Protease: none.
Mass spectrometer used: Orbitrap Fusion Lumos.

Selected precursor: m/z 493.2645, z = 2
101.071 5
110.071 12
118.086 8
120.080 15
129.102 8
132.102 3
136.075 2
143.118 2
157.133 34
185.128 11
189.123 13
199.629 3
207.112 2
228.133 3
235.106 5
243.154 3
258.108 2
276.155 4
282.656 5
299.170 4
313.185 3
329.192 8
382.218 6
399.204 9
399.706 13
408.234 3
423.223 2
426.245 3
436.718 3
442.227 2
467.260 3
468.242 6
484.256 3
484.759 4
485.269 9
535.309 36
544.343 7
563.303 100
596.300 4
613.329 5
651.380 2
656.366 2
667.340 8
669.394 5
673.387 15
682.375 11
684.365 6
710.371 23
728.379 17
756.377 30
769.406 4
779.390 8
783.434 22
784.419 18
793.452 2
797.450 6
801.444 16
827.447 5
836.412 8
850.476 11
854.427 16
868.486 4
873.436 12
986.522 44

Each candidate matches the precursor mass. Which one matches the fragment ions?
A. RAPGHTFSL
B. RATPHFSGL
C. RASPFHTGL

RATPHFSGL, listed as B.

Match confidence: 0.99
Labelled peaks: immonium H = 110.071 | immonium F = 120.080 | y1 = 132.102 | y2 = 189.123 | y3 = 276.155 | b3 = 329.192 | b7++ = 399.204 | b4-H2O = 408.234 | y4 = 423.223 | b4 = 426.245 | p-H2O++ = 484.256 | a5 = 535.309 | b5 = 563.303 | a6 = 682.375 | b6 = 710.371 | b7-H2O = 779.390 | b8-H2O = 836.412 | b8 = 854.427